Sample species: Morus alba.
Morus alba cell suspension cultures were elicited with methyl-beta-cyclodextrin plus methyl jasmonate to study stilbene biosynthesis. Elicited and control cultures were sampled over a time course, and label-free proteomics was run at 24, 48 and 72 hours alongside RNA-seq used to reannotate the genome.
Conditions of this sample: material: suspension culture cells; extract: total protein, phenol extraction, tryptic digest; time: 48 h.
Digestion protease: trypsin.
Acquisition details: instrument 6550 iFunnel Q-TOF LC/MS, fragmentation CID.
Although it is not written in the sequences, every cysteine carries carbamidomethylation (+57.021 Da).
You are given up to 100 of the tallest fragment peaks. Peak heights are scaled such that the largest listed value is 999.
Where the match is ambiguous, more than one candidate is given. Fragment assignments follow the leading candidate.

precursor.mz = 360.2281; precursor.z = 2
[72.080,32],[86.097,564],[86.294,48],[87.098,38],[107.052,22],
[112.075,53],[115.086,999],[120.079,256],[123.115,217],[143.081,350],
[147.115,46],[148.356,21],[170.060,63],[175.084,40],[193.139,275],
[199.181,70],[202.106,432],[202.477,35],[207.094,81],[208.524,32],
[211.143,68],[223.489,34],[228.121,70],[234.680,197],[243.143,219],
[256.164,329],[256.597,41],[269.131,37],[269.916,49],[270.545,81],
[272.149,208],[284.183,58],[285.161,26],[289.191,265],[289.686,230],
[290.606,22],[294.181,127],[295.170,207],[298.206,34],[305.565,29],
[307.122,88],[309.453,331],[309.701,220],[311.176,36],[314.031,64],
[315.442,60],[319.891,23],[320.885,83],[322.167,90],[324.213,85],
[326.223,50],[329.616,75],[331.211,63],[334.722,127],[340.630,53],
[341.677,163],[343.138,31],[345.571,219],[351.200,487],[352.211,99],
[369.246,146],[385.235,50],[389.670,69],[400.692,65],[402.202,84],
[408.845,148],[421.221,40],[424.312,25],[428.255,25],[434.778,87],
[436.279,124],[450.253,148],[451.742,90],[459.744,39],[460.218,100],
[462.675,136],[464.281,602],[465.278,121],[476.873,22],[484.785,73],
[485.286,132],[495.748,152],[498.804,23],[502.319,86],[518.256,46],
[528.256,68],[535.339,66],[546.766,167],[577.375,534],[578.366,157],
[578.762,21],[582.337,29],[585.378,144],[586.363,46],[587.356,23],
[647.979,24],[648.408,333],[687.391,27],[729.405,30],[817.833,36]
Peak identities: 147.115: y(1); 294.181: y(2); 351.200: y(3); 464.281: y(4); 577.375: y(5); 289.191: y(5)²⁺; 648.408: y(6); 143.081: b(2); 256.164: b(3); 369.246: b(4); 115.086: a(2); 86.097: immonium L/I; 120.079: immonium F
Top hit: AALLGFK
Probability correct: 0.98
Alternatives: none
Mods: none
Chemical formula: C35H58N8O8
Theoretical neutral mass: 718.4378 Da
Share of listed intensity explained: 39%
Backbone bonds with an ion: 6 of 6
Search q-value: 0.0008
Source protein: Putative LRR receptor-like serine/threonine-protein kinase (L484_023079, W9RUF7)
Residues: 37-43